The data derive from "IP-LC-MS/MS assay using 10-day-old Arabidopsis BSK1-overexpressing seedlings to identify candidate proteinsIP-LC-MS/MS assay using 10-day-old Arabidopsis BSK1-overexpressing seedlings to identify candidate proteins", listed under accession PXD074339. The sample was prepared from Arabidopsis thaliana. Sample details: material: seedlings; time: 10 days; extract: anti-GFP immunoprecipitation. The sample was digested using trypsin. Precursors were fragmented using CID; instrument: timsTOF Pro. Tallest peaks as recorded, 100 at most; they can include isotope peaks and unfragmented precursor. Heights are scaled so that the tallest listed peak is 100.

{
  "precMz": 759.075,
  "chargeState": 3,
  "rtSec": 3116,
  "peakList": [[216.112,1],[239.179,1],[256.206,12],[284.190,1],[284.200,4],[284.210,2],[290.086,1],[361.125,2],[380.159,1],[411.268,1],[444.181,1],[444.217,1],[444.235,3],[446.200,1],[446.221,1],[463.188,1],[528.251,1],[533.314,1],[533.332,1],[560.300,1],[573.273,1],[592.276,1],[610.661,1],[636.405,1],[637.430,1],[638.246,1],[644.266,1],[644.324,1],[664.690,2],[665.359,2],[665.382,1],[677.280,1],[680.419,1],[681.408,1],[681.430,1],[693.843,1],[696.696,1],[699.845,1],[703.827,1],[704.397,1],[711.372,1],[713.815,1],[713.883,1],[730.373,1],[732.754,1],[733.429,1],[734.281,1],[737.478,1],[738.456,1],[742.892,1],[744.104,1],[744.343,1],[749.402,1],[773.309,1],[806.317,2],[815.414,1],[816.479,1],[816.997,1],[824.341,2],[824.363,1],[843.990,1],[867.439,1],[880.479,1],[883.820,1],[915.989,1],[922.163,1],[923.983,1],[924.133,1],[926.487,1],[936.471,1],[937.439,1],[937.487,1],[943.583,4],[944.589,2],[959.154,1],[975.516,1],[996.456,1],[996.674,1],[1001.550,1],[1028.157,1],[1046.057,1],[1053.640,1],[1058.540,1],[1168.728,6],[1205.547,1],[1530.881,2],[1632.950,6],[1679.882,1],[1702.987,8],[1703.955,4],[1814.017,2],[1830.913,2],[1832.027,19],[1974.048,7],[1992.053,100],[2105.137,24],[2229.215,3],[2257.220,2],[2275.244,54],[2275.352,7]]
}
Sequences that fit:
1. (+57.02)-LIC(+57.02)EATNFTPKPITVSWLK [40%]
Precursor neutral mass: 2274.203 Da
What each peak is: y4 = 533.314 | y6 = 733.429 | y8 = 943.583 | y10 = 1168.728 | y13 = 1530.881 | y14^2 = 816.479 | y15 = 1702.987 | y16 = 1832.027 | y17 = 1992.053 | y17^3 = 664.690 | y18 = 2105.137 | b2 = 284.200 | b3 = 444.235 | b4 = 573.273 | b5 = 644.324 | y9-18 = 1053.640 | y16-18 = 1814.017 | y17-18 = 1974.048 | a2 = 256.206 | parent = 2275.244 | C(+57.02)E internal = 290.086 | C(+57.02)EA internal = 361.125 | PITV internal = 411.268 | y8 M+1 = 944.589